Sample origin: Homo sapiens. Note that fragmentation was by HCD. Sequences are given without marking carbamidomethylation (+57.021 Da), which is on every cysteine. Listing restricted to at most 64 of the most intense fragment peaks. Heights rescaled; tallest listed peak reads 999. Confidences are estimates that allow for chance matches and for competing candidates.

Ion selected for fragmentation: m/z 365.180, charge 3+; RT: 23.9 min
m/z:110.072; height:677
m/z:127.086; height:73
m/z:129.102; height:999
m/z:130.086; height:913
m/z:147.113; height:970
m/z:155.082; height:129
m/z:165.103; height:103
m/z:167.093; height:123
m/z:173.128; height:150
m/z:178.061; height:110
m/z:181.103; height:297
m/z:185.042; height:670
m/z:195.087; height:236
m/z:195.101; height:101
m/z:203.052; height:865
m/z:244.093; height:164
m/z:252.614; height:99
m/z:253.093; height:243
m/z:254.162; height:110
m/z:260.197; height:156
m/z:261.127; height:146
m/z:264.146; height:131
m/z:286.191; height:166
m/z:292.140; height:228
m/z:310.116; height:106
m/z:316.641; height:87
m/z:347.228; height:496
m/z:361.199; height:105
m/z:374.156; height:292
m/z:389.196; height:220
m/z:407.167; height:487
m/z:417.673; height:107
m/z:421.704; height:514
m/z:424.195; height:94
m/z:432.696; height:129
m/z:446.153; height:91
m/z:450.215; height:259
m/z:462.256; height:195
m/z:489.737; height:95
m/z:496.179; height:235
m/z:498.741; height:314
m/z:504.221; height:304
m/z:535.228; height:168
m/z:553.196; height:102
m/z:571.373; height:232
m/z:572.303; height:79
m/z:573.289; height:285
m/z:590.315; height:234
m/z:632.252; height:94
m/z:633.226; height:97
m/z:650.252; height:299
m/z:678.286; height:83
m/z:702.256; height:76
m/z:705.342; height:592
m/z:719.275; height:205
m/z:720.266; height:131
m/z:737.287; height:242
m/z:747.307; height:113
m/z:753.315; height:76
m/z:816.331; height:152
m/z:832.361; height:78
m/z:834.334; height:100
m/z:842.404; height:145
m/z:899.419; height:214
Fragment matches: y1 at 147.113, y2 at 260.197, y3 at 347.228, y4 at 462.256, y5 at 590.315, y6 at 705.342, y7 at 842.404, y7++ at 421.704, y8 at 899.419, y8++ at 450.215, y9++ at 498.741, b4 at 389.196, b4++ at 195.101, b5 at 504.221, b5++ at 252.614, b6++ at 316.641, b7 at 747.307, b7++ at 374.156, b8 at 834.334, b8++ at 417.673, y1-H2O at 129.102, y1-NH3 at 130.086, y5-H2O at 572.303, y5-NH3 at 573.289, y9-H2O++ at 489.737, b8-H2O at 816.331, a4 at 361.199, int PG-CO at 127.086, int PG at 155.082, int GH-CO at 167.093, int GH at 195.087, int DQ at 244.093, int HD at 253.093, int PGH at 292.140, int GHD at 310.116, int PGHD at 407.167, int DQDS at 446.153, int HDQD at 496.179, int PGHDQ at 535.228, int PGHDQD at 650.252, immonium H at 110.072
Peptide call: PPGHDQDSLK [very strong, 99%]
Mods: none; Elemental formula: C46H72N14O17; Calculated mass: 1092.5200 Da; Share of listed intensity explained: 72%; Organism: Homo sapiens; Order not shown by the fragments: none